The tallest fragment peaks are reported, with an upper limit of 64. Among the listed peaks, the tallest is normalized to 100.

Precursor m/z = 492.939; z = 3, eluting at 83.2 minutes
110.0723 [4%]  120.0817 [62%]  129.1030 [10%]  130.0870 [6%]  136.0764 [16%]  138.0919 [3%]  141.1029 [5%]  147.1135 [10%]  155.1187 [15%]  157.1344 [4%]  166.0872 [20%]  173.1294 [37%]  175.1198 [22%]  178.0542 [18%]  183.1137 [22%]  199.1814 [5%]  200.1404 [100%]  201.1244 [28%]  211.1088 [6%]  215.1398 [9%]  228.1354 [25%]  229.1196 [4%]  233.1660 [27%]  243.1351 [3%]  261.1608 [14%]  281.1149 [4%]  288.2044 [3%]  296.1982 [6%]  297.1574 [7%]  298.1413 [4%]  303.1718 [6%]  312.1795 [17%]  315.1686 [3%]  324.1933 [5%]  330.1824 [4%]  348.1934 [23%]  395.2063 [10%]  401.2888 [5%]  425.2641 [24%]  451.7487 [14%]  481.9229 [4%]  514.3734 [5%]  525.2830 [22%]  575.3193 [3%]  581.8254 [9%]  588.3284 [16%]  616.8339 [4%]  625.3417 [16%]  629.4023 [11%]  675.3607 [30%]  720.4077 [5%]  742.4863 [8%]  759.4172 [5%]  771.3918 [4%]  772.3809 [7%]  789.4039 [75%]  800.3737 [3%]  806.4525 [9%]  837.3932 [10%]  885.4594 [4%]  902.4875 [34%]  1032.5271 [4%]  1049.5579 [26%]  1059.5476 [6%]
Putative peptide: NLSLFINSYLHR
Probability correct: 99%
Modified residues: none
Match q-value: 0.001
Residues whose order the peaks leave open: N1-L2
Assigned peaks: 110.0723 is imm H, 120.0817 is imm F, 136.0764 is imm Y, 173.1294 is internal-LS-28, 175.1198 is y1, 183.1137 is internal-LS-18, 200.1404 is a2, 201.1244 is internal-LS, 211.1088 is b2-17, 228.1354 is b2, 233.1660 is internal-LF-28, 261.1608 is internal-LF, 297.1574 is b3-18, 298.1413 is b3-17, 312.1795 is y2, 315.1686 is b3, 330.1824 is internal-SLF-18, 348.1934 is internal-SLF, 395.2063 is y6^2+, 425.2641 is y3, 451.7487 is y7^2+, 525.2830 is y8^2+, 575.3193 is b5, 581.8254 is y9^2+, 588.3284 is y4, 616.8339 is y10-17^2+, 625.3417 is y10^2+, 675.3607 is y5, 771.3918 is y6-18, 772.3809 is y6-17, 789.4039 is y6, 885.4594 is y7-17, 902.4875 is y7, 1032.5271 is y8-17, 1049.5579 is y8

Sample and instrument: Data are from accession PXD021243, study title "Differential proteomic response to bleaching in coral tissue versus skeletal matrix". Recorded for this sample: organism: Montipora capitata; material: skeletal matrix; treatment: non-bleached. Cleavage enzyme: trypsin. The spectra come from Q Exactive, and fragmentation was by HCD.